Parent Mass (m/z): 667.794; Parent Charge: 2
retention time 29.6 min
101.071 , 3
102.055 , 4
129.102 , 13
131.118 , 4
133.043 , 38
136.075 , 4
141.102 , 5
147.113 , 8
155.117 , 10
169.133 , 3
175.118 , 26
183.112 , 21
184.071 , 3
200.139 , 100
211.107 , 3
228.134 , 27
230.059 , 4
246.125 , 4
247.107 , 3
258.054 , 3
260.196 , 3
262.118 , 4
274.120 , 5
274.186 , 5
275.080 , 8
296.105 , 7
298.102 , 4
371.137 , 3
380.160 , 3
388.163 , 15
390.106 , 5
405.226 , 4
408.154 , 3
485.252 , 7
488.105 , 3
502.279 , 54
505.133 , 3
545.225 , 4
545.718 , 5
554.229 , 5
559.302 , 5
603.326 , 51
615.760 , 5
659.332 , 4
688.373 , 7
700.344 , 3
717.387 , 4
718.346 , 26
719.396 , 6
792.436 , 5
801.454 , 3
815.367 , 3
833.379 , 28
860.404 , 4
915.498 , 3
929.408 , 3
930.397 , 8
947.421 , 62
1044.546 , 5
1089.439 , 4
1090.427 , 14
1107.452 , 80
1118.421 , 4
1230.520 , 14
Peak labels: y1 +R (175.118); y2 +V (274.186); y3 +M (405.226); y4 +P (502.279); y5 +T (603.326); y6 +D (718.346); y7 +D (833.379); y8 +N (947.421); y9 +C(cam) (1107.452); y9 2+ (554.229); b2 +NL (228.134); b3 +C(cam) (388.163); y4-NH3 (485.252); y6-H2O (700.344); y7-H2O (815.367); y8-H2O (929.408); y8-NH3 (930.397); y9-H2O (1089.439); y9-NH3 (1090.427); y9-H2O 2+ (545.225); y9-NH3 2+ (545.718); b2-NH3 (211.107); b3-NH3 (371.137); a2 (200.139); int(LC(cam)-CO) (246.125); int(LC(cam)) (274.120); int(C(cam)N) (275.080); int(C(cam)ND) (390.106); int(C(cam)NDD) (505.133); C(cam) immonium (133.043)
Proposed peptide: NLC(cam)NDDTPMVR
Conf.: 0.99
Calculated monoisotopic mass: 1333.5755 Da
Observed mass: 1333.573 Da
Order not shown by the fragments: N1-L2

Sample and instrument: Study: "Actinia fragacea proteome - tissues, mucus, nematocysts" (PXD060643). The origin of the sample is Actinia fragacea. Experimental condition: material: nematocysts; extract: SDT buffer protein extract, trypsin digest. Proteolysis: trypsin. Mass spectrometer used: Q Exactive HF.